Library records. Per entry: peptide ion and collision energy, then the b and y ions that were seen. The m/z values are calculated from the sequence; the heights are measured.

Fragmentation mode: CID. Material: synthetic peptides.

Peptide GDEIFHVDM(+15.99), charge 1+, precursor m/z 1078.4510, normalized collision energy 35
798.378=100 <b_7+>
913.405=48 <b_8+>
699.310=33 <b_6+>
517.208=17 <y_4+>
906.403=17 <y_7+>
664.276=13 <y_5+>
777.360=5 <y_6+>

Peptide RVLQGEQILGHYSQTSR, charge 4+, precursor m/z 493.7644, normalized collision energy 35
524.762=100 <y_9++>
468.220=86 <y_8++>
581.304=79 <y_10++>
645.333=72 <y_11++>
462.767=67 <b_8++>
519.309=55 <b_9++>
342.195=26 <b_6++>
406.225=26 <b_7++>
430.558=26 <y_11+++>
683.383=22 <b_6+>
473.572=15 <y_12+++>
369.261=14 <b_3+>
554.341=14 <b_5+>
811.442=14 <b_7+>
387.872=12 <y_10+++>
572.960=12 <y_15+++>
570.969=9 <b_15+++>
578.289=9 <y_5+>
497.319=8 <b_4+>
616.349=8 <b_11++>
363.199=7 <y_3+>
439.709=7 <y_7++>
537.286=7 <b_14+++>
605.983=7 <y_16+++>
738.365=7 <y_13++>
249.163=6 <b_4++>
185.134=5 <b_3++>
350.177=5 <y_9+++>
741.353=5 <y_6+>
262.151=4 <y_2+>
697.881=4 <b_12++>
371.180=3 <y_6++>
547.819=3 <b_10++>
599.980=3 <b_16+++>
709.855=3 <y_12++>
924.526=3 <b_8+>
175.119=2 <y_1+>
256.177=2 <b_2+>
277.674=2 <b_5++>
289.648=2 <y_5++>
411.235=2 <b_11+++>
535.266=2 <y_14+++>
802.395=2 <y_14++>
805.426=2 <b_14++>

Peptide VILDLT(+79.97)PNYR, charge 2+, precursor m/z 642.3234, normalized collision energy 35
536.247=100 <y_8++>
549.278=68 <y_4+>
1071.487=57 <y_8+>
958.403=43 <y_7+>
730.292=30 <y_5+>
441.271=25 <b_4+>
592.789=22 <y_9++>
843.376=22 <y_6+>
213.160=19 <b_2+>
554.355=18 <b_5+>
326.244=14 <b_3+>
452.225=6 <y_3+>
422.192=5 <y_6++>
735.369=5 <b_6+>
338.182=4 <y_2+>
479.705=3 <y_7++>
1109.528=3 <b_9+>
832.422=2 <b_7+>
946.465=2 <b_8+>
365.650=1 <y_5++>

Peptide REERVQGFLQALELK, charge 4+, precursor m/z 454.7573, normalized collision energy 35
502.324=100 <y_4+>
558.301=73 <b_9++>
415.194=68 <b_3+>
573.361=62 <y_5+>
622.331=38 <b_10++>
438.902=32 <b_11+++>
657.849=23 <b_11++>
389.239=10 <y_3+>
372.537=9 <b_9+++>
701.419=8 <y_6+>
287.184=7 <y_5++>
428.225=7 <b_7++>
623.364=6 <y_11++>
251.665=5 <y_4++>
260.197=5 <y_2+>
334.842=5 <b_8+++>
351.213=5 <y_6++>
476.597=5 <b_12+++>
399.714=3 <b_6++>
519.611=3 <b_13+++>
407.755=2 <y_7++>
778.913=2 <b_13++>
714.391=1 <b_12++>